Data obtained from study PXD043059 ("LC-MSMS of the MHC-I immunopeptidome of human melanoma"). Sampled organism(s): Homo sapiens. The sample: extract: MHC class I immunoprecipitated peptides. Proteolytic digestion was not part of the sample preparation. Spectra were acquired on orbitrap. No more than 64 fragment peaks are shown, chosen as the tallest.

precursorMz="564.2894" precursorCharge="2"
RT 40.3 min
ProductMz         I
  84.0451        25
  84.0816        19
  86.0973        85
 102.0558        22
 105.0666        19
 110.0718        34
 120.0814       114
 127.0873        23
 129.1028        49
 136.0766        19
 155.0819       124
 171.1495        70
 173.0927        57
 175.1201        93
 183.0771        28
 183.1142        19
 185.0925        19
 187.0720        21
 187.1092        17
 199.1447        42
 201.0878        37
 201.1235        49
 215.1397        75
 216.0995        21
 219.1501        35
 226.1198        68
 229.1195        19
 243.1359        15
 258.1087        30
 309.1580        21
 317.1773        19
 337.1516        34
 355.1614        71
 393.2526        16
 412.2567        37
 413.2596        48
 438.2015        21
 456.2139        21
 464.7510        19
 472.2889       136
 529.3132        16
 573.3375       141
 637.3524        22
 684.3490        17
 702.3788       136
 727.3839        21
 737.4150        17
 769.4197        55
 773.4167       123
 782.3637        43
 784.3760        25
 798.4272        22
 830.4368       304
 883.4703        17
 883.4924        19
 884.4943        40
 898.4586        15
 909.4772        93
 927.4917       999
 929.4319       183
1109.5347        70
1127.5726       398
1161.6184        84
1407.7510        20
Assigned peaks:
y1: 175.12
y4: 472.29
y5: 573.34
y6: 702.38
y7: 773.42
y8: 830.44
y9: 927.49
b2: 201.09
b4: 355.16
y9-H2O: 909.48
b2-H2O: 183.08
b4-H2O: 337.15
a1: 102.06
a2: 173.09
p: 1127.57
internal-PG-CO: 127.09
internal-PG: 155.08
internal-SL-H2O: 183.11
internal-PS: 185.09
internal-SL: 201.12
internal-APG: 226.12
internal-GAE: 258.11
immonium E-H2O: 84.05
immonium L/I: 86.10
Peptide call: EAPGAETPSLR
Probability: 99%
Next best: nothing close
Modifications: none | Formula: C47H78N14O18 | Error: +2.1 ppm | Explained intensity: 68% | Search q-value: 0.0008 | Protein's organism: Homo sapiens | Precursor neutral mass: 1126.564 Da